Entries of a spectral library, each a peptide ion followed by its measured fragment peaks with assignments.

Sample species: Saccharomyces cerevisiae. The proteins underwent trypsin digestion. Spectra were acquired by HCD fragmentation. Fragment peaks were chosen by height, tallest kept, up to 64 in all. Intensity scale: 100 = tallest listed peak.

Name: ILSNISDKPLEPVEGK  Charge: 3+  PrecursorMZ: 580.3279
102.055 / 8 E immonium
110.072 / 20
115.088 / 7
120.081 / 20
129.103 / 100 y1-H2O
130.087 / 12 y1-NH3
136.077 / 14
143.082 / 10
147.101 / 8
147.114 / 23 y1
157.134 / 7
169.134 / 16
186.125 / 12 y2-H2O
197.129 / 13
199.181 / 63 a2
201.124 / 10
202.083 / 25
204.135 / 37 y2
211.146 / 8
215.140 / 15
223.157 / 8
226.119 / 9
227.177 / 19 b2
243.136 / 9
249.092 / 10
301.188 / 54
315.168 / 31 y3-H2O
326.172 / 9 internal EPV
333.178 / 15 y3
356.071 / 9
357.070 / 8
358.070 / 9
373.210 / 9
375.133 / 6
400.260 / 9
488.297 / 12
519.319 / 7
529.301 / 33 y5
537.287 / 7
599.822 / 8 y11 2+
640.333 / 8 y6-H2O
656.363 / 8 y12 2+
659.366 / 7
670.345 / 7
684.358 / 7
700.332 / 6
713.387 / 11 y13 2+
729.452 / 34
743.364 / 7
756.902 / 18 y14 2+
757.406 / 21 y14 2+ 13C
774.384 / 14
779.467 / 23
800.493 / 25
813.433 / 11
813.952 / 12
868.479 / 48 y8
878.538 / 6
903.426 / 15
913.584 / 8
975.592 / 16
984.497 / 10
996.575 / 7 y9
1198.633 / 15 y11
P(correct): 0.99